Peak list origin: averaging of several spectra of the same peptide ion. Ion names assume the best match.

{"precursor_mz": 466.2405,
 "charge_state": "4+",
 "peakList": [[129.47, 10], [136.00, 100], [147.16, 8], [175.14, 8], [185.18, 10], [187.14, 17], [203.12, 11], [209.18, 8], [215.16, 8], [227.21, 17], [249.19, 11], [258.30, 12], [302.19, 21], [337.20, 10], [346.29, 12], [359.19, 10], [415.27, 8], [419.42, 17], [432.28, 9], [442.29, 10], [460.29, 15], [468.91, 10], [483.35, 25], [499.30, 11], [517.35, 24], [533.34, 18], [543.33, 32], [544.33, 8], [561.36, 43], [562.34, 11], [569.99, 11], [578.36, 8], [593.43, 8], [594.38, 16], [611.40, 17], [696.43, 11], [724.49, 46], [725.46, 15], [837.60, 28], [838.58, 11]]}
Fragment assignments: 147.16 -> y1 +K; 346.29 -> y3 +AQ; 483.35 -> y4 +H; 611.40 -> y5 +Q; 724.49 -> y6 +L; 837.60 -> y7 +L; 419.42 -> y7++; 468.91 -> y8++ +V; 359.19 -> b3 +SRD; 460.29 -> b4 +T; 561.36 -> b5 +T; 593.43 -> y5-H2O; 594.38 -> y5-NH3; 227.21 -> b2-NH3; 442.29 -> b4-H2O; 543.33 -> b5-H2O; 432.28 -> a4; 533.34 -> a5; 696.43 -> a6; 569.99 -> y10++ or b10++; 136.00 -> imm. Y; 562.34 -> b5 isotope; 725.46 -> y6 isotope; 838.58 -> y7 isotope
Putative peptide: SRDTTYSDVLLQHAQK - 99%
Backbone bonds with an ion: 10 of 15; Order taken from the database: S1-D3, Y6-D8, A14-Q15

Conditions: The sample analysed here came from Zea mays. Fragmentation | HCD. Expect fragment mass errors of up to 0.5 m/z.